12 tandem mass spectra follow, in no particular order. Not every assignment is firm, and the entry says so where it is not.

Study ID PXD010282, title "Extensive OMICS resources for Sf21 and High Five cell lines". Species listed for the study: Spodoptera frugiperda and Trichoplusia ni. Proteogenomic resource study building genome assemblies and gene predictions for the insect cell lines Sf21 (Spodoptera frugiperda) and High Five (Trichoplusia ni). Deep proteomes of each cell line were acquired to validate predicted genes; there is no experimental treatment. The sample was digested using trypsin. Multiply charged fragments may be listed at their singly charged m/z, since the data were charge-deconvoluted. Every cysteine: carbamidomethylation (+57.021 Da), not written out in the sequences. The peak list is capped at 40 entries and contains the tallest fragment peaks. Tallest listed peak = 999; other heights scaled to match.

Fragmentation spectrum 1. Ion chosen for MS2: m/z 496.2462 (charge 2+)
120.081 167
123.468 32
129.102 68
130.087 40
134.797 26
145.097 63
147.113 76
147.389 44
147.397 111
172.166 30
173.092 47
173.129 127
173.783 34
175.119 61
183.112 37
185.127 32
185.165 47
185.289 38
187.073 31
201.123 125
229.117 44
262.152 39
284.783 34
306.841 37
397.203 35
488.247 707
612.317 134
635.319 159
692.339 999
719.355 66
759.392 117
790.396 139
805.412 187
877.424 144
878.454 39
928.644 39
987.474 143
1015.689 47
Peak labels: {"y1 +R": 175.119, "y2 +S": 262.152, "y4 +PE": 488.247, "y5 +F": 635.319, "y6 +G": 692.339, "y7 +I": 805.412, "b2 +AD": 187.073, "internal DI-CO": 201.123, "internal DI": 229.117, "F immonium": 120.081}
Rank 1: ADIGFPESR, fairly confident, 95%
Calculated mass: 990.4771 Da; Mass error: +0.8 ppm; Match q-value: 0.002; Organism: Trichoplusia ni; Stretches of unproven order: A1-D2, P6-E7

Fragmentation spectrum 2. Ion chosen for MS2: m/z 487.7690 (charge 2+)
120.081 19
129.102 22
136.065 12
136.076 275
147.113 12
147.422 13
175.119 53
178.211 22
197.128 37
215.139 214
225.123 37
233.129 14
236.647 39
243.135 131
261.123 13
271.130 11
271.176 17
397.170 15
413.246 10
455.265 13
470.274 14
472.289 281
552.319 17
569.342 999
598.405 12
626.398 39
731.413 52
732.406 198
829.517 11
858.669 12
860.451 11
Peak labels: {"y1 +R": 175.119, "y4 +PLS": 472.289, "y4++": 236.647, "y5 +P": 569.342, "y6 +Y": 732.406, "b2 +EL": 243.135, "y4-NH3": 455.265, "y5-NH3": 552.319, "b2-H2O": 225.123, "a2": 215.139, "internal YP-CO": 233.129, "internal YP": 261.123, "Y immonium": 136.076}
Rank 1: ELYPPLSR, fairly confident, 85%
Calculated mass: 973.5233 Da; Mass error: +0.2 ppm; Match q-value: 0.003; Stretches of unproven order: E1-L2, P5-S7

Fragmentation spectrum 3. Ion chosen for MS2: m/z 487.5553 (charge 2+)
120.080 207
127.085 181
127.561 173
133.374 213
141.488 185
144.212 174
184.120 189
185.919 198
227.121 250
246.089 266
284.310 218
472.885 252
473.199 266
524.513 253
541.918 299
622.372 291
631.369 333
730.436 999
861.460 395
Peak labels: nothing assigned
Rank 1: no peptide assigned

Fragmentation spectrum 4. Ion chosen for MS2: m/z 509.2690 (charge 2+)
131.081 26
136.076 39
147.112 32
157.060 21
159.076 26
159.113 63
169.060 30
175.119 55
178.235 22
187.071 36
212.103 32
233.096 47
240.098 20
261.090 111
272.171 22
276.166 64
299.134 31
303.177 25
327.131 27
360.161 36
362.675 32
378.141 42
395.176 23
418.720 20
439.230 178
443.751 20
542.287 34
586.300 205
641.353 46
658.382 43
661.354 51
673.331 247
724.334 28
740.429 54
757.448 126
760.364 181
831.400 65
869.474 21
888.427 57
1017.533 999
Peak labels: {"y1 +R": 175.119, "y2 +P": 272.171, "y5 +VMR": 658.382, "y6 +V": 757.448, "y7++ +E": 443.751, "b2 +ME": 261.090, "b3 +V": 360.161, "y4-NH3": 542.287, "y5-NH3": 641.353, "y6-NH3": 740.429, "y7-NH3": 869.474, "a2": 233.096, "prec": 1017.533}
Rank 1: MEVVMRPR, fairly confident, 95%
Calculated mass: 1016.5259 Da; Mass error: -2.4 ppm; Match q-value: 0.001; Organism: Trichoplusia ni; Stretches of unproven order: V4-R6

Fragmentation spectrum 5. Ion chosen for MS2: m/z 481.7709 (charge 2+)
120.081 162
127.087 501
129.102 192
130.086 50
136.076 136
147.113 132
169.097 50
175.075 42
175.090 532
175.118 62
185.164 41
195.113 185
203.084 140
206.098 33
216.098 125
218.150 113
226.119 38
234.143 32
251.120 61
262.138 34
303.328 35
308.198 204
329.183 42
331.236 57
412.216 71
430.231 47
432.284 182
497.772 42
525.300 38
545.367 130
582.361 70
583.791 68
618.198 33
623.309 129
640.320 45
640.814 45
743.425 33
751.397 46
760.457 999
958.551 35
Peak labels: {"y1 +K": 147.113, "y2 +A": 218.150, "y3 +L": 331.236, "y4 +T": 432.284, "y5 +L": 545.367, "y7 +SQ": 760.457, "b2 +AM": 203.084, "y1-H2O": 129.102, "y1-NH3": 130.086, "y7-NH3": 743.425, "a2": 175.090, "internal SQ": 216.098, "internal SQL": 329.183, "internal SQLT": 430.231}
Rank 1: AMSQLTLAK, confident, 98%
Calculated mass: 961.5267 Da; Mass error: +0.6 ppm; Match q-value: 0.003; Stretches of unproven order: A1-M2, S3-Q4

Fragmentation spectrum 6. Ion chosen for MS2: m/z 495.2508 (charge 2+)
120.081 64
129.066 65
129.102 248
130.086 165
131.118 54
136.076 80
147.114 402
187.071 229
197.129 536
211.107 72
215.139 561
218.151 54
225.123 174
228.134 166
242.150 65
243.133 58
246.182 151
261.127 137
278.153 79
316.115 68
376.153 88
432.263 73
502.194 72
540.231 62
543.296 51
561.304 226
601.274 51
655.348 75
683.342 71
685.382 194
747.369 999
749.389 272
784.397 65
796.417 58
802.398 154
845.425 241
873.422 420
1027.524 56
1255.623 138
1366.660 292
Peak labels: {"y1 +K": 147.114, "y2 +V": 246.182, "y3 +W": 432.263, "y4 +E": 561.304, "y6 +GE": 747.369, "b2 +EI": 243.133, "y1-H2O": 129.102, "y1-NH3": 130.086, "y4-H2O": 543.296, "b2-H2O": 225.123, "b5-H2O": 540.231, "a2": 215.139, "internal GE": 187.071, "internal GEE": 316.115, "internal GEEW": 502.194}
Rank 1: EIGEEWVK, fairly confident, 95%
Calculated mass: 988.4866 Da; Mass error: +0.5 ppm; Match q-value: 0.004; Organism: Trichoplusia ni; Stretches of unproven order: E1-I2, G3-E4

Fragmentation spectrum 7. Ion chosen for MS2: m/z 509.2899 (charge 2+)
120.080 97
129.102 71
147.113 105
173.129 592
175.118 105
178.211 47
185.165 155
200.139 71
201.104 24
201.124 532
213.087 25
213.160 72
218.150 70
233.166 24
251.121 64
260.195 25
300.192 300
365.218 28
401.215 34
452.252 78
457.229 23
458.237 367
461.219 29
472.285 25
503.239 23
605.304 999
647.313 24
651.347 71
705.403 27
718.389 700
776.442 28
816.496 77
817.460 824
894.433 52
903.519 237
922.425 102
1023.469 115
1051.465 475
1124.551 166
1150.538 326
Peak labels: {"y1 +R": 175.118, "y3 +PE": 401.215, "y4 +G": 458.237, "y5 +F": 605.304, "y6 +I": 718.389, "y7 +V": 817.460, "b2 +SI": 201.124, "b3 +V": 300.192, "a2": 173.129, "internal IV-CO": 185.165, "internal IV": 213.160, "F immonium": 120.080}
Rank 1: SIVIFGPER, confident, 98%
Calculated mass: 1016.5655 Da; Mass error: -0.2 ppm; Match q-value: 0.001; Stretches of unproven order: S1-I2, P7-E8

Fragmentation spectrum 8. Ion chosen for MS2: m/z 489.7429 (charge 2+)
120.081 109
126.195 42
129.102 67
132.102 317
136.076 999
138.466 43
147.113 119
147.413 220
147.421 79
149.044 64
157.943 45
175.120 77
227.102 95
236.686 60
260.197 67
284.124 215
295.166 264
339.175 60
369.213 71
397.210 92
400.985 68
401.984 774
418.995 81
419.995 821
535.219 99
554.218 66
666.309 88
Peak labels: nothing assigned
Rank 1: unassigned

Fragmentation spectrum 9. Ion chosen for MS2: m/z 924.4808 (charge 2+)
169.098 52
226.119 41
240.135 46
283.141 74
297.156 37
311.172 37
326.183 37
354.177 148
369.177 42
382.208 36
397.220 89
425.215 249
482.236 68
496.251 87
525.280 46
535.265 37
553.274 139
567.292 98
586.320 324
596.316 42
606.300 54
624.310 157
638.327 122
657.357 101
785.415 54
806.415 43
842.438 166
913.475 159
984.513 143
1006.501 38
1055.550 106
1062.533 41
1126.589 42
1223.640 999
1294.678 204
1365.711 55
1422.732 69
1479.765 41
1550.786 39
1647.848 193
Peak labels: nothing assigned
Rank 1: none found

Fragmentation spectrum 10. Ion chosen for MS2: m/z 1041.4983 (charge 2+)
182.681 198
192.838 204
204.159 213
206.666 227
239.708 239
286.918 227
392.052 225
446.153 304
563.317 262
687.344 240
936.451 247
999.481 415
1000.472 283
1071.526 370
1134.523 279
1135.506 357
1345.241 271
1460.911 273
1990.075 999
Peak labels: nothing assigned
Rank 1: no peptide assigned

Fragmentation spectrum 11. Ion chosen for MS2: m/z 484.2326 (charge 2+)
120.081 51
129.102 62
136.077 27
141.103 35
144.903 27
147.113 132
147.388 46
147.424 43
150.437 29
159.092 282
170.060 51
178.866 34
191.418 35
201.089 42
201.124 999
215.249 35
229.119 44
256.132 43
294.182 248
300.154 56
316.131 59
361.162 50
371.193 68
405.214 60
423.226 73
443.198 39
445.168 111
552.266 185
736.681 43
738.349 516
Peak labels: nothing assigned
Rank 1: unidentified

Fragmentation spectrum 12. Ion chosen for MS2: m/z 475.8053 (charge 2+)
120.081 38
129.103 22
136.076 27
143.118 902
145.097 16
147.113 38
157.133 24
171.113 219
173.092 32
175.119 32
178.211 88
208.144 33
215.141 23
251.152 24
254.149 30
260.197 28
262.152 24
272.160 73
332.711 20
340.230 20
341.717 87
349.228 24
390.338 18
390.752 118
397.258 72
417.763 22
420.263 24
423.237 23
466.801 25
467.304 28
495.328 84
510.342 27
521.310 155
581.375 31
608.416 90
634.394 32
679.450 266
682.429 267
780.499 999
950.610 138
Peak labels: nothing assigned
Rank 1: no peptide assigned